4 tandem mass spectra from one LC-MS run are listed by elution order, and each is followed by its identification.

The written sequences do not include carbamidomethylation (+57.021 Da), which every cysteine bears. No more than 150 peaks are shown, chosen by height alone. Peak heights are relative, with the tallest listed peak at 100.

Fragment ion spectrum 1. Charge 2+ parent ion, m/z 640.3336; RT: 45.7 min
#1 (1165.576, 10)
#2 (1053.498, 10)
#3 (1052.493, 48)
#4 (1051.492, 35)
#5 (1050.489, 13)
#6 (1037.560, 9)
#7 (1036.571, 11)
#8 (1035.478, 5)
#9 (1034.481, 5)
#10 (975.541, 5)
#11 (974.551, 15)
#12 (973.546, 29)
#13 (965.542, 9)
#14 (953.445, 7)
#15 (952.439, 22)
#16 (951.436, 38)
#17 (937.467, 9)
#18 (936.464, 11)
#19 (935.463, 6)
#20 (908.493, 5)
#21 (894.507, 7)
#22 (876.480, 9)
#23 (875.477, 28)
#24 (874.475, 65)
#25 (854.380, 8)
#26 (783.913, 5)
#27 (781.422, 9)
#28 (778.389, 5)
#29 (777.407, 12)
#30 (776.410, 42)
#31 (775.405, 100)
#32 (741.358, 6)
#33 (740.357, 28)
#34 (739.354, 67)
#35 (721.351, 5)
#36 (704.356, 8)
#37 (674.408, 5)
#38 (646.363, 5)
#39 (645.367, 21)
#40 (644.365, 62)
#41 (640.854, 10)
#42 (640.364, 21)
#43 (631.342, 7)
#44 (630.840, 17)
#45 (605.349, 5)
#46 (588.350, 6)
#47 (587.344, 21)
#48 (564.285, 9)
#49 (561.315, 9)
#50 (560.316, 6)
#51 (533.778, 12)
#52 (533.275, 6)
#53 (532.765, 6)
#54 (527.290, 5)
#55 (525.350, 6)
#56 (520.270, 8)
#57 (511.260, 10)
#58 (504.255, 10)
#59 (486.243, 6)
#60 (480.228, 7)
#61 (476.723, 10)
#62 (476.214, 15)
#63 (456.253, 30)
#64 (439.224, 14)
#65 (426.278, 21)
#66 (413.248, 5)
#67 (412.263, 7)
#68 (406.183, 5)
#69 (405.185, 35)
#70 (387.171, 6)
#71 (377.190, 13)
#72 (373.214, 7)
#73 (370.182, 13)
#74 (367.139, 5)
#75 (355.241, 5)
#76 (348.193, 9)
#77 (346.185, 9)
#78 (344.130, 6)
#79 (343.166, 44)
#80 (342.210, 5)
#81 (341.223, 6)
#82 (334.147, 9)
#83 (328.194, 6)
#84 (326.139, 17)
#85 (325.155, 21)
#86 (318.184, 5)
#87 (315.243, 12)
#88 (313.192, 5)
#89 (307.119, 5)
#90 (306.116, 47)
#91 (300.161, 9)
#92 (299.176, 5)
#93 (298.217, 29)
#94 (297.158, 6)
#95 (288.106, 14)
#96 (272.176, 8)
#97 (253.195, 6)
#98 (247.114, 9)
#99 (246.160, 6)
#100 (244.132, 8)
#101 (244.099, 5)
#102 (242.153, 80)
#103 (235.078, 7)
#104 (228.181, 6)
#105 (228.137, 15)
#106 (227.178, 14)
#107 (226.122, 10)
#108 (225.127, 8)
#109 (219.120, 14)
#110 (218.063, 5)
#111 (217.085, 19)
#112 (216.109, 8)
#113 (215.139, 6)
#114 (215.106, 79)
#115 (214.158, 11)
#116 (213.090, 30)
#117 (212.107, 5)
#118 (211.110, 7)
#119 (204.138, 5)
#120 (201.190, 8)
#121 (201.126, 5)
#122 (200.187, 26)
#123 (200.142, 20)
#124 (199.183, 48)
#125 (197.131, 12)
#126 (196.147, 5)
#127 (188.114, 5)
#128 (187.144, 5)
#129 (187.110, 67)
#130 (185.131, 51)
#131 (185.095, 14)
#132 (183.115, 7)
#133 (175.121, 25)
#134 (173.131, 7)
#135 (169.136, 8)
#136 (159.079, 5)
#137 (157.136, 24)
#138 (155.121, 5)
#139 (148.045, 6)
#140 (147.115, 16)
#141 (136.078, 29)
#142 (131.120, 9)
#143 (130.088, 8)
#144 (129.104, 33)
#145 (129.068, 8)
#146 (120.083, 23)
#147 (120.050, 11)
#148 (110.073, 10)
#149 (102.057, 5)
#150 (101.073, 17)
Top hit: ASM[+15.9949]VVMGPMLAR at M+1
Assignment confidence: 99%
Peak labels: 159.079 -> b2; 175.121 -> y1; 246.160 -> y2; 288.106 -> b3-18; 306.116 -> b3; 307.119 -> b3+i; 334.147 -> internal-SM[+15.9949]V; 346.185 -> internal-M[+15.9949]VV; 377.190 -> a4; 387.171 -> b4-18; 405.185 -> b4; 486.243 -> b5-18; 504.255 -> b5; 587.344 -> y5; 588.350 -> y5+i; 644.365 -> y6; 645.367 -> y6+i; 775.405 -> y7; 776.410 -> y7+i; 777.407 -> y7+2i; 874.475 -> y8; 875.477 -> y8+i; 876.480 -> y8+2i; 973.546 -> y9; 974.551 -> y9+i

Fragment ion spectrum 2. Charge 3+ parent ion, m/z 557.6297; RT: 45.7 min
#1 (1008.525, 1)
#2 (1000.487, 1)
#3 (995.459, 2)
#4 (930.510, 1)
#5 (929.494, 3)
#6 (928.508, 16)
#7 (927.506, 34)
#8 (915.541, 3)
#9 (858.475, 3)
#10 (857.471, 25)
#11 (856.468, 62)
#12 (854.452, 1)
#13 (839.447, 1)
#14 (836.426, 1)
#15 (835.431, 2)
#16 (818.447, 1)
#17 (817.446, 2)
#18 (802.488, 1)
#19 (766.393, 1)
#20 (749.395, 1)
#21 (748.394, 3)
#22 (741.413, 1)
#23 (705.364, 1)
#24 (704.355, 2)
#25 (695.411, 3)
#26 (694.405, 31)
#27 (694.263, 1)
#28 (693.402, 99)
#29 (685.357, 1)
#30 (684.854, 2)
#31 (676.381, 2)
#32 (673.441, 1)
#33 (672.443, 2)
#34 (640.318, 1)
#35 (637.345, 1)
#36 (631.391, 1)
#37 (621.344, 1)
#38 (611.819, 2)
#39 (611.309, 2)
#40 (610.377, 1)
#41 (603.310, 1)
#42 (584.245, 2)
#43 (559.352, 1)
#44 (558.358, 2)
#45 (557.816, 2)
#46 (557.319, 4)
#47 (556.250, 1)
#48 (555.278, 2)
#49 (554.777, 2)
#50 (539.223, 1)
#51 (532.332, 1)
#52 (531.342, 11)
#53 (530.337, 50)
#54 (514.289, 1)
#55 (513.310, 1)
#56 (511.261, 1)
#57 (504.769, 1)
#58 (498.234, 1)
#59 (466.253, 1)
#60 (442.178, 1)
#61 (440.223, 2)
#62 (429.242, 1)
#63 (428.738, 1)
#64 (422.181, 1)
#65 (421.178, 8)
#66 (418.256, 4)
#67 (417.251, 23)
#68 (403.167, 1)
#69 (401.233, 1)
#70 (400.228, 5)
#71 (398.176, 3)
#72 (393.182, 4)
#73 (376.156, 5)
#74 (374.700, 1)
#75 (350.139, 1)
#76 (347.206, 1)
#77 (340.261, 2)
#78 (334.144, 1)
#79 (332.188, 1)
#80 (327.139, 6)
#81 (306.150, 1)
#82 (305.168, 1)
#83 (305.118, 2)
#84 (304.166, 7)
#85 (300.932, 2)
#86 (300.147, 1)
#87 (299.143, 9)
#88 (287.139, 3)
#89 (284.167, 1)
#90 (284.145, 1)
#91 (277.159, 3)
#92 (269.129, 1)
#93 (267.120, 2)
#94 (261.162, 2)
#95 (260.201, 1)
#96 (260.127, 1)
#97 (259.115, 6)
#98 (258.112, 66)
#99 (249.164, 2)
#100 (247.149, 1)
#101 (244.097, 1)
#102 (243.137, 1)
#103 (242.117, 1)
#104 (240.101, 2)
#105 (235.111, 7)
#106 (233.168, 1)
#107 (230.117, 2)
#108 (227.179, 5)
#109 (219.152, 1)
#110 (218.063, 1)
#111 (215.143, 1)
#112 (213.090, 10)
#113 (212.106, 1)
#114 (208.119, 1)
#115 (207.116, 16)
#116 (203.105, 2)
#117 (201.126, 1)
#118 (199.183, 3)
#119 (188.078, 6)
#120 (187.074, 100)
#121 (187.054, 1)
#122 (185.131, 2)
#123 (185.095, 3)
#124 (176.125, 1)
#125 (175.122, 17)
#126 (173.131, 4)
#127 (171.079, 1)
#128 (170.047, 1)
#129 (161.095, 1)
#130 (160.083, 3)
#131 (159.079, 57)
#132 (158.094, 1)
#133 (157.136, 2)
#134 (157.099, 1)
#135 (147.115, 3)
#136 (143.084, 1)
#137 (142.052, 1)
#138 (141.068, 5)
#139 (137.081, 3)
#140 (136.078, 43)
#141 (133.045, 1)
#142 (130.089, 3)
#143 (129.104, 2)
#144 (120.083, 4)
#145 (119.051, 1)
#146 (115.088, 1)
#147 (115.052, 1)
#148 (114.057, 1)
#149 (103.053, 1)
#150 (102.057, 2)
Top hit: TTVFLLCSPHNPAGR at M+1
Assignment confidence: 90%
Peak labels: 120.083 -> F immonium; 133.045 -> C(cam) immonium; 158.094 -> y1-17; 175.122 -> y1; 176.125 -> y1+i; 185.095 -> b2-18; 203.105 -> b2; 284.167 -> b3-18; 374.700 -> y7(2+); 498.234 -> y9(2+); 554.777 -> y10(2+); 555.278 -> y10(2+)+i; 684.854 -> y12(2+); 685.357 -> y12(2+)+i; 748.394 -> y7; 749.395 -> y7+i; 817.446 -> b7-18; 818.447 -> b7-18+i; 835.431 -> y8; 995.459 -> y9

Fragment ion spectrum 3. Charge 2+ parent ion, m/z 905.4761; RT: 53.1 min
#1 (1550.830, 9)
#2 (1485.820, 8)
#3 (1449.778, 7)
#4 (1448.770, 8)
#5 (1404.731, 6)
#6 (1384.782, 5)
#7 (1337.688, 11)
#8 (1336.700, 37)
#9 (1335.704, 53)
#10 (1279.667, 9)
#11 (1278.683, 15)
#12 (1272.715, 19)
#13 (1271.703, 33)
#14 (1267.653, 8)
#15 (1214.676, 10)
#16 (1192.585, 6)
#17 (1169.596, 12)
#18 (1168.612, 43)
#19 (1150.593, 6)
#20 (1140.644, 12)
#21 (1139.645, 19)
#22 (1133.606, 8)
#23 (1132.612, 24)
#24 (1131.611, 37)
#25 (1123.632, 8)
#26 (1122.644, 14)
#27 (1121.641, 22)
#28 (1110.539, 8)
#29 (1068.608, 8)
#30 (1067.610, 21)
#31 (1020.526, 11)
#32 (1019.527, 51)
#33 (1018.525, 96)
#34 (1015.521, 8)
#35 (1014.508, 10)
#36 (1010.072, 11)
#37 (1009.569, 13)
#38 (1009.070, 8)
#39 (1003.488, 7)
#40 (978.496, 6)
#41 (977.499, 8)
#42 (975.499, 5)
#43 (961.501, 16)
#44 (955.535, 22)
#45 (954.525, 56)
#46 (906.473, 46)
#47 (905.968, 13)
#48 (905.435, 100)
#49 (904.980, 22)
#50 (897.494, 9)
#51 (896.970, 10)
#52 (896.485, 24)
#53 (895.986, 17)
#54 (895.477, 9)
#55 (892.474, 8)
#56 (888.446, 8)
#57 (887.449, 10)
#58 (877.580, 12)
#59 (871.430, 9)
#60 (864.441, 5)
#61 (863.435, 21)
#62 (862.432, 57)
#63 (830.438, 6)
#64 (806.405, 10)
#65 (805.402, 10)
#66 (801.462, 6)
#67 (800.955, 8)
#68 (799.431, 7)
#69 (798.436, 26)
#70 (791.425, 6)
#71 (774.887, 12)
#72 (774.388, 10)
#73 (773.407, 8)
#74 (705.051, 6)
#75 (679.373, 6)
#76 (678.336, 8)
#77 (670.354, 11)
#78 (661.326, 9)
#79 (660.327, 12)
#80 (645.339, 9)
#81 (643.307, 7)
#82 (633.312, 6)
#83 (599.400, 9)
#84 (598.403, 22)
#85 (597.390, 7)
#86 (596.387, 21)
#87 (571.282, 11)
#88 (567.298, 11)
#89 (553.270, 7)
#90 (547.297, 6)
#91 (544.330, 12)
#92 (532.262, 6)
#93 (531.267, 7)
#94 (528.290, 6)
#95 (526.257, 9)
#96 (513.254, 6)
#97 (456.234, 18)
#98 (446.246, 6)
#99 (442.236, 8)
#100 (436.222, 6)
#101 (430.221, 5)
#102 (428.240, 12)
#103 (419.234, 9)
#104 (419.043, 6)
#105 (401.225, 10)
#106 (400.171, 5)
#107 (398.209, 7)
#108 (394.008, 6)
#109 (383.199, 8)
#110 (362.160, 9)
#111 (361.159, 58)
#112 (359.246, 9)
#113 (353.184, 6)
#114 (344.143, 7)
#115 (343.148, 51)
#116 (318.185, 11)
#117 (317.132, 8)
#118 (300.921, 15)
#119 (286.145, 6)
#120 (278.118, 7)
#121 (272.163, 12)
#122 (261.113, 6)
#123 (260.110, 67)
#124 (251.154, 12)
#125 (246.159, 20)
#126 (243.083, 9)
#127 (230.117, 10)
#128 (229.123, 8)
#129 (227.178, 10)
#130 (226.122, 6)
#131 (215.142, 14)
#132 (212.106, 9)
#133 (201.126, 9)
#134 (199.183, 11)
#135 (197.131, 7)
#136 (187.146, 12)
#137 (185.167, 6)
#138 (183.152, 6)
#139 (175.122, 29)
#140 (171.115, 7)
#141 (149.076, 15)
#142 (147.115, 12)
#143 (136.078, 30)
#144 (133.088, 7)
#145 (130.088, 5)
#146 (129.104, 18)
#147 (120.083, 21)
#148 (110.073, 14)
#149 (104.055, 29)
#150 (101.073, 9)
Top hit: MQTIGFIGVGNM[+15.9949]GGAIAR at M+1
Assignment confidence: 99%
Peak labels: 101.073 -> Q immonium; 104.055 -> M immonium; 120.083 -> F immonium; 171.115 -> internal-IG; 175.122 -> y1; 187.146 -> internal-TI-28; 197.131 -> internal-TI-18; 212.106 -> internal-QT-18; 215.142 -> internal-TI; 230.117 -> internal-QT; 243.083 -> b2-17; 246.159 -> y2; 260.110 -> b2; 261.113 -> b2+i; 272.163 -> internal-TIG; 318.185 -> internal-IGF; 343.148 -> b3-18; 359.246 -> y3; 361.159 -> b3; 362.160 -> b3+i; 419.234 -> internal-TIGF; 456.234 -> b4-18; 513.254 -> b5-18; 531.267 -> b5; 544.330 -> y6; 660.327 -> b6-18; 661.326 -> b6-18+i; 678.336 -> b6; 773.407 -> b7-18; 791.425 -> b7; 798.436 -> y9-64; 830.438 -> b8-18; 862.432 -> y9; 863.435 -> y9+i; 864.441 -> y9+2i; 904.980 -> p(2+); 954.525 -> y11-64; 955.535 -> y11-64+i; 961.501 -> y10; 1018.525 -> y11; 1019.527 -> y11+i; 1020.526 -> y11+2i; 1067.610 -> y12-64; 1068.608 -> y12-64+i; 1131.611 -> y12; 1132.612 -> y12+i; 1133.606 -> y12+2i; 1214.676 -> y13-64; 1271.703 -> y14-64; 1272.715 -> y14-64+i; 1278.683 -> y13; 1335.704 -> y14; 1336.700 -> y14+i; 1384.782 -> y15-64

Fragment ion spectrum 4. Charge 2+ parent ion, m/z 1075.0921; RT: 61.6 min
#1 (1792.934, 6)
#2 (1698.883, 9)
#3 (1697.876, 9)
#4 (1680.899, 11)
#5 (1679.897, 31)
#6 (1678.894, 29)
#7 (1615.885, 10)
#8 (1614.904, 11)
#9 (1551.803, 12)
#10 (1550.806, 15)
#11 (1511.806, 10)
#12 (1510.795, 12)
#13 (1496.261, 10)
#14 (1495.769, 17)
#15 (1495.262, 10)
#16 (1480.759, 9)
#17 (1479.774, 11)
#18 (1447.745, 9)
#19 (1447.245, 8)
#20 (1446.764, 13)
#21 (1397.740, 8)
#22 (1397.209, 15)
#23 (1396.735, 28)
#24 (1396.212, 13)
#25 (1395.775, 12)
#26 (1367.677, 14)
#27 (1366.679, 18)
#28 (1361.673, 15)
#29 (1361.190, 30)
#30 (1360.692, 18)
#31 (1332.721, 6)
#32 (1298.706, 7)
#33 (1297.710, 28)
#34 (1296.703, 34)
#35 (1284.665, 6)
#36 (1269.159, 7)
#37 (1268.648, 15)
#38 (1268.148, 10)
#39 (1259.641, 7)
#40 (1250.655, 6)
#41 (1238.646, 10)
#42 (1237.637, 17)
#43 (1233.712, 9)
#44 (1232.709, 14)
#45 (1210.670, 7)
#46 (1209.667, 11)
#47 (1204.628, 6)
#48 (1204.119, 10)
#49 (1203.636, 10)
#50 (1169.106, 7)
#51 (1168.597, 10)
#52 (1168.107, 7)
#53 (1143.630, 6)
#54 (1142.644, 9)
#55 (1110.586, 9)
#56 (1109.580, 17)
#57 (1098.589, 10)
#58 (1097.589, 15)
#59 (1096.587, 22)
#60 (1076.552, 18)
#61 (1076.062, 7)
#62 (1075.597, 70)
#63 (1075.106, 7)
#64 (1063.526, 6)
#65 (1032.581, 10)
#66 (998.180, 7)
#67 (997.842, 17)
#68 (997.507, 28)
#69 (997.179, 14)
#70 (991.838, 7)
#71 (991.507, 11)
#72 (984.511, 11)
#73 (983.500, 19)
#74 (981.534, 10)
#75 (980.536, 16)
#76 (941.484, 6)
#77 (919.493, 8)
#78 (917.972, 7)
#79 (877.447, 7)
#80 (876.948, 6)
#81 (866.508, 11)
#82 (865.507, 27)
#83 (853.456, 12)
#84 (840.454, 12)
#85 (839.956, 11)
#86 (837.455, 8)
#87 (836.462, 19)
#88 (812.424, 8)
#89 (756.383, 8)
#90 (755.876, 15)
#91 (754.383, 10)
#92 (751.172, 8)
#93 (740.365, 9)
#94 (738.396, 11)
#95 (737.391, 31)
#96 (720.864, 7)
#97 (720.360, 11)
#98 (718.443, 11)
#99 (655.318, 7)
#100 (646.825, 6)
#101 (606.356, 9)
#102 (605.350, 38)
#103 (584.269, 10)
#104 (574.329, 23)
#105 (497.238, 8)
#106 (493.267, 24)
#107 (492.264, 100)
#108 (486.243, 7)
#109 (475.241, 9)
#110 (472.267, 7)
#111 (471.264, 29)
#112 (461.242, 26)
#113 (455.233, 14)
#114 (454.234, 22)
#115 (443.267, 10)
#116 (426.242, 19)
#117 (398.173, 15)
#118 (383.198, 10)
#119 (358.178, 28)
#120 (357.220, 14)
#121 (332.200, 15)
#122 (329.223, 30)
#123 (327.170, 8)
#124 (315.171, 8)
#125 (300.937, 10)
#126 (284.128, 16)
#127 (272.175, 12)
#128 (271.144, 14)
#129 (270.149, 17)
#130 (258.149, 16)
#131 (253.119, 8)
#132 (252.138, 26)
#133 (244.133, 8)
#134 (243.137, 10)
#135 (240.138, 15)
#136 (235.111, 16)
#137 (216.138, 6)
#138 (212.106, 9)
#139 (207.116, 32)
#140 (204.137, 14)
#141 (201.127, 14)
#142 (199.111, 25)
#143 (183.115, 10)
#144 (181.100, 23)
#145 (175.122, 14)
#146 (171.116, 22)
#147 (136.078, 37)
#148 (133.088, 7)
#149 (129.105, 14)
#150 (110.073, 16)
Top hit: ISGVNPADVSILM[+15.9949]VYLEQGK
Assignment confidence: 90%
Peak labels: 129.105 -> y1-18; 136.078 -> Y immonium; 183.115 -> b2-18; 201.127 -> b2; 204.137 -> y2; 240.138 -> b3-18; 244.133 -> internal-SGV; 258.149 -> b3; 271.144 -> internal-GVN; 284.128 -> internal-PAD; 315.171 -> y3-17; 329.223 -> a4; 332.200 -> y3; 357.220 -> b4; 358.178 -> internal-SGVN; 383.198 -> internal-PADV; 398.173 -> internal-NPAD; 443.267 -> a5; 454.234 -> b5-17; 455.233 -> b5-17+i; 461.242 -> y4; 471.264 -> b5; 472.267 -> b5+i; 574.329 -> y5; 720.360 -> y6-17; 737.391 -> y6; 738.396 -> y6+i; 754.383 -> b8; 836.462 -> y7; 839.956 -> y15(2+); 840.454 -> y15(2+)+i; 853.456 -> b9; 983.500 -> y8; 984.511 -> y8+i; 1032.581 -> y9-64; 1096.587 -> y9; 1097.589 -> y9+i; 1098.589 -> y9+2i; 1209.667 -> y10; 1210.670 -> y10+i; 1232.709 -> y11-64; 1233.712 -> y11-64+i; 1296.703 -> y11; 1297.710 -> y11+i; 1298.706 -> y11+2i; 1395.775 -> y12; 1510.795 -> y13; 1511.806 -> y13+i; 1614.904 -> y15-64; 1678.894 -> y15; 1679.897 -> y15+i; 1680.899 -> y15+2i; 1792.934 -> y16

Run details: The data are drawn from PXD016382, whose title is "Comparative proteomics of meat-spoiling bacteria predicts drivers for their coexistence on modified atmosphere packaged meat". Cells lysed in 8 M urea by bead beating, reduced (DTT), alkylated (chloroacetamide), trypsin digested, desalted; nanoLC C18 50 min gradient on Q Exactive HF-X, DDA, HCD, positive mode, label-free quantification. Experimental condition: material: bacterial cells; medium: meat simulation medium; time: exponential growth phase. The protein sample was treated with trypsin for digestion. The fragmentation method was HCD, and the measurements were made on Q Exactive HF-X.